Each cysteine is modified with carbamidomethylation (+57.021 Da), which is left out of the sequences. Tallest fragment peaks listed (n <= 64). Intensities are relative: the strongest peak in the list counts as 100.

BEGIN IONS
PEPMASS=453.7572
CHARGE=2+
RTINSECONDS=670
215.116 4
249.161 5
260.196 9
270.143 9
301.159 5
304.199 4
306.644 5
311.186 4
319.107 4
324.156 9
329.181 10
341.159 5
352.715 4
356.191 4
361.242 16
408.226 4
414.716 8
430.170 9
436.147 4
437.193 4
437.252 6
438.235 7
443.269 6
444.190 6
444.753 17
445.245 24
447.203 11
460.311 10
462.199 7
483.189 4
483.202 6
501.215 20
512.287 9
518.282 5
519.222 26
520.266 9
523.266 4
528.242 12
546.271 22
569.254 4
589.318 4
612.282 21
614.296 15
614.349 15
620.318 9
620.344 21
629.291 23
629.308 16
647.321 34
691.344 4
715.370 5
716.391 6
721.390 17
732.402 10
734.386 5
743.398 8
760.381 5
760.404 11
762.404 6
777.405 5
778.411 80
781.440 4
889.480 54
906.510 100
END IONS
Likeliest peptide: KGTCVTIK
Chance of being right: 99%
Modified residues: only the fixed ones
Molecular formula: C38H71N11O12S
Mass error: -0.7 ppm
Share of listed intensity explained: 52%
Cleavages seen: 7 of 7
From protein: Conserved hypothetical membrane protein (CCNA_03363, A0A0H3CD27)
Precursor neutral mass: 905.500 Da
Interpreted peaks: y2 260.196; y3 361.242; y4 460.311; y5 620.344; y6 721.390; y7 778.411; b4 447.203; b5 546.271; b6 647.321; b7 760.404; b3-NH3 270.143; b4-NH3 430.170; b6-H2O 629.308; a7 732.402; p-H2O++ 444.753; p-NH3++ 445.245; p 906.510; int GTC 319.107; int TCVT 462.199

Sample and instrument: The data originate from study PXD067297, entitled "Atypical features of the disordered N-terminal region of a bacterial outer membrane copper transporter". The sample material stems from Caulobacter vibrioides NA1000. Recorded for this sample: strain: NA1000; medium: PYE. The peptides come from proteins digested with trypsin. MS instrument: timsTOF Pro.